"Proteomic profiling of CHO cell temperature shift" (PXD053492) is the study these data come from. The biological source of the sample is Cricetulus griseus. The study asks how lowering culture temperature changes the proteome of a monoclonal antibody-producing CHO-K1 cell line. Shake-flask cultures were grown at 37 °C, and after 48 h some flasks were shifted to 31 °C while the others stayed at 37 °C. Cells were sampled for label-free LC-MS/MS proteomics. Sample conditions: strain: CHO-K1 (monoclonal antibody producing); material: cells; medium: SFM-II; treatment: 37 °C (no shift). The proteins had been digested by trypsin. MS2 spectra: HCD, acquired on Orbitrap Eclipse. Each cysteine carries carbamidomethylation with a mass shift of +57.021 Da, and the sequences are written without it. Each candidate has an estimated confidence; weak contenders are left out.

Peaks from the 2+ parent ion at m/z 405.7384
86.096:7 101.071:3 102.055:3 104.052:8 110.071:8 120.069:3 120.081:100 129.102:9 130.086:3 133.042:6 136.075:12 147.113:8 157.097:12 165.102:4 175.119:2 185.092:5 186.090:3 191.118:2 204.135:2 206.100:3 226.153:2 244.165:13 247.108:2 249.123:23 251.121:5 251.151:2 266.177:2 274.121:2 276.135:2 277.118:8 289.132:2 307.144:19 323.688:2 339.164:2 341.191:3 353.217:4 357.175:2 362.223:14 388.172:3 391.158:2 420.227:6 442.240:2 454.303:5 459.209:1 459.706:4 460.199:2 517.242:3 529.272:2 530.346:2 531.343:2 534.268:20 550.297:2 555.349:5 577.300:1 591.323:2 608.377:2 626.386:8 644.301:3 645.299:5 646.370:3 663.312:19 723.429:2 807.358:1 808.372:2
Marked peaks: 86.096 (imm L/I), 129.102 (y1-H2O), 130.086 (y1-NH3), 147.113 (y1), 157.097 (a2), 185.092 (b2), 226.153 (y2-H2O), 244.165 (y2), 339.164 (b4-H2O), 353.217 (y7-H2O²⁺), 357.175 (b4), 362.223 (y7²⁺), 454.303 (y4), 555.349 (y5), 608.377 (y6-H2O), 626.386 (y6)
Peptide candidates:
1. SPATPLPK	almost certain, 99%
Modifications: none
Elemental formula: C37H63N9O11
Monoisotopic mass: 809.4647 Da
Intensity explained: 24%
Cleavages seen: 6 of 7
Order not shown by the fragments: P5-L6